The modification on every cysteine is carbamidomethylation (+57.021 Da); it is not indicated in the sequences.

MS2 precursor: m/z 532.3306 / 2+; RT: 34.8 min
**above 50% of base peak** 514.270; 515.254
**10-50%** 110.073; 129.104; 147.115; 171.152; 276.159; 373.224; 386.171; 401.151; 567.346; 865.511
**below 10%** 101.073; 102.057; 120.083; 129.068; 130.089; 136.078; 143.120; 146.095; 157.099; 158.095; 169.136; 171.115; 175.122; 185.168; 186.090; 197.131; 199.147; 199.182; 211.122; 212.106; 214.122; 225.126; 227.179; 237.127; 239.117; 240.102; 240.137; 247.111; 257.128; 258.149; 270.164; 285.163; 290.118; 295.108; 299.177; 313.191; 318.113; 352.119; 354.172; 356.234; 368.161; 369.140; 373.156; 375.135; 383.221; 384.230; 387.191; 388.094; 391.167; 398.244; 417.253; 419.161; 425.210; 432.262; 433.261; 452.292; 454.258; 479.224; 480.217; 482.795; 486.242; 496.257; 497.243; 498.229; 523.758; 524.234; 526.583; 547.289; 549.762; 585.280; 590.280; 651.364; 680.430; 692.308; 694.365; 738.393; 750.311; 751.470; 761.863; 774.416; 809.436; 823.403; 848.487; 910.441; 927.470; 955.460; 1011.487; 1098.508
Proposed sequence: VVNALIAAHR
Posterior probability: 0.99
Formula: C47H82N16O12; Monoisotopic mass: 1062.6298 Da; Mass error: +15.8 ppm; Explained intensity: 21%; Bond coverage: 8 of 9; Precursor neutral mass: 1062.647 Da
Peaks accounted for:
175.122: y1
383.221: y3
454.258: y4
567.346: y5
680.430: y6
751.470: y7
865.511: y8
433.261: y8²⁺
482.795: y9²⁺
199.147: b2
313.191: b3
384.230: b4
158.095: y1-NH3
848.487: y8-NH3
171.152: a2
356.234: a4
299.177: internal-NAL
398.244: internal-VNAL
110.073: immonium H

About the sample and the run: Sample conditions: material: bacterial cells; medium: meat simulation medium; time: exponential growth phase. The peptides come from proteins digested with trypsin. Fragmentation was carried out by HCD, with Q Exactive HF-X as the instrument.